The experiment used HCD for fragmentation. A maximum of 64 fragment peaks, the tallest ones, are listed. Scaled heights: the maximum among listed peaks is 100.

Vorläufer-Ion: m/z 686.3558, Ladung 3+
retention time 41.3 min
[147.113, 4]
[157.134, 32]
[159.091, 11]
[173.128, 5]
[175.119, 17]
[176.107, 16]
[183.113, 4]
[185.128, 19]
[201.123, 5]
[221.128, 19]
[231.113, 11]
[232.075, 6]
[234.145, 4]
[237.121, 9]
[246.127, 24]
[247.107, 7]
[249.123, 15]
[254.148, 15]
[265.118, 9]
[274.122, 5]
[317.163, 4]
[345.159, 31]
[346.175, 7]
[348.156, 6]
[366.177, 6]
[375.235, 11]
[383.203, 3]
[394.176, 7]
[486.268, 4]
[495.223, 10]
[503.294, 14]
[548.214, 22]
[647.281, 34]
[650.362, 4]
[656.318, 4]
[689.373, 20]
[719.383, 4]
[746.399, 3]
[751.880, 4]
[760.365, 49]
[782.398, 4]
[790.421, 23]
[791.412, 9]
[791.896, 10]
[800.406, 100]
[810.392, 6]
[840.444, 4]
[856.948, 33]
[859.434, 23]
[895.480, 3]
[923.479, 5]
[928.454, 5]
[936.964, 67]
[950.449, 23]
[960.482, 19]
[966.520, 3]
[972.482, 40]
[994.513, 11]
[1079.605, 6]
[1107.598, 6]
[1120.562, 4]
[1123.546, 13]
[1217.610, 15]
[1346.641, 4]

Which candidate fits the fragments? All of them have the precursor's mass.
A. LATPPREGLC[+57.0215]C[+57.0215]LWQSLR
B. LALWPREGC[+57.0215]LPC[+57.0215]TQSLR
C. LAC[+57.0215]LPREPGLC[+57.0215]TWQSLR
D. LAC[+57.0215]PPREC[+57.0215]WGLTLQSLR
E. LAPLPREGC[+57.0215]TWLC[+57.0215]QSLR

C (LAC[+57.0215]LPREPGLC[+57.0215]TWQSLR). Match counts for b and y ions: 7 for A, 6 for B, 19 for C, 8 for D and 7 for E.

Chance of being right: 0.90
Assignments: 175.119 y1 | 375.235 y3 | 503.294 y4 | 689.373 y5 | 790.421 y6 | 950.449 y7 | 1120.562 y9 | 1217.610 y10 | 1346.641 y11 | 751.880 y12++ | 800.406 y13++ | 856.948 y14++ | 936.964 y15++ | 972.482 y16++ | 185.128 b2 | 345.159 b3 | 840.444 b7 | 994.513 b9 | 1107.598 b10 | 486.268 y4-NH3 | 791.896 y13-NH3++ | 928.454 y15-NH3++ | 157.134 a2 | 317.163 a3 | 966.520 a9 | 1079.605 a10 | 173.128 int SL-CO | 183.113 int SL-H2O | 201.123 int SL | 232.075 int AC[+57.0215] | 246.127 int C[+57.0215]L-CO | 274.122 int C[+57.0215]L | 383.203 int PRE | 650.362 int PREPGL | 159.091 imm W